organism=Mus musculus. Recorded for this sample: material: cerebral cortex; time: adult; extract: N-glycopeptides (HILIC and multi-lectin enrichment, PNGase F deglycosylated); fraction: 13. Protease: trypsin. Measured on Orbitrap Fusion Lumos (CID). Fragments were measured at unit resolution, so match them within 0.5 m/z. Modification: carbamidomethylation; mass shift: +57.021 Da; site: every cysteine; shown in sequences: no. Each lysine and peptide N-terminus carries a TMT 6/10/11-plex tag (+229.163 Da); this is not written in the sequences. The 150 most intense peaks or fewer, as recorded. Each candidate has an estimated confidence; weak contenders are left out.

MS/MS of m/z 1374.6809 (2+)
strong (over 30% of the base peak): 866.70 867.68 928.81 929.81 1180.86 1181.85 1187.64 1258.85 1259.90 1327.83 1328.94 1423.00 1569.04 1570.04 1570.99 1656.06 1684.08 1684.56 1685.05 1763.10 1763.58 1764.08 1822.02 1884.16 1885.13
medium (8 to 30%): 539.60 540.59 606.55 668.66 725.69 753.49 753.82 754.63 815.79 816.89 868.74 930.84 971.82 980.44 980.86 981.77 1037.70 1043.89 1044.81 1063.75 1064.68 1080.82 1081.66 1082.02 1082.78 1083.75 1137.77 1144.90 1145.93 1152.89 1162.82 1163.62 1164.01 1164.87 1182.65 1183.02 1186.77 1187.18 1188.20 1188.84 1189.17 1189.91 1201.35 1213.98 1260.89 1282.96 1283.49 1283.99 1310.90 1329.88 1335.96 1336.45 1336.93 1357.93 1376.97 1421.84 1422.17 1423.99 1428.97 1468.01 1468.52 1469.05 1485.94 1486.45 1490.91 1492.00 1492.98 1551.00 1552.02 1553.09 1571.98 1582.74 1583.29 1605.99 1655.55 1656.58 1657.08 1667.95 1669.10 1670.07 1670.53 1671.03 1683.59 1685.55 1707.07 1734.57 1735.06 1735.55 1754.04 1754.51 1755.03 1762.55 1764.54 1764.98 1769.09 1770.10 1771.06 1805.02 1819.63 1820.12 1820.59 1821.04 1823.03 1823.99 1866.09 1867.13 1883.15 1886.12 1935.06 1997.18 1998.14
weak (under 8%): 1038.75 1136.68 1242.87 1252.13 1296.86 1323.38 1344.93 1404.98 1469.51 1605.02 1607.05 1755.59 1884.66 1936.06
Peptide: N[Deamidated]CTFINTVFYNTDLFEYK
Reliability: 90%
Chemical formula: C122[13C]8H188N24[15N]2O37S
Calculated mass: 2747.3559 Da
Precursor error: -3.1 ppm
Intensity explained: 21%
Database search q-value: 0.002
Protein: Synaptic vesicle glycoprotein 2A (Sv2a, Q9JIS5)
Residues: 548-565
Observed mass: 2747.347 Da
Order not fixed by the main ion series: N1-T3, Y17-K18
Explained peaks: 539.60 y2; 540.59 y2 M+1; 606.55 b3; 668.66 y3; 753.49 b4; 815.79 y4; 816.89 y4 M+1; 866.70 b5; 928.81 y5; 1043.89 y6; 1044.81 y6 M+1; 1063.75 b7-H2O; 1081.66 b7; 1144.90 y7; 1152.89 a8; 1162.82 b8-H2O; 1163.62 b8-H2O M+1; 1180.86 b8; 1258.85 y8; 1310.90 b9-NH3; 1327.83 b9; 1404.98 y9-NH3; 1421.84 y9; 1490.91 b10; 1551.00 y10-H2O; 1569.04 y10; 1605.02 b11; 1667.95 y11; 1769.09 y12; 1883.15 y13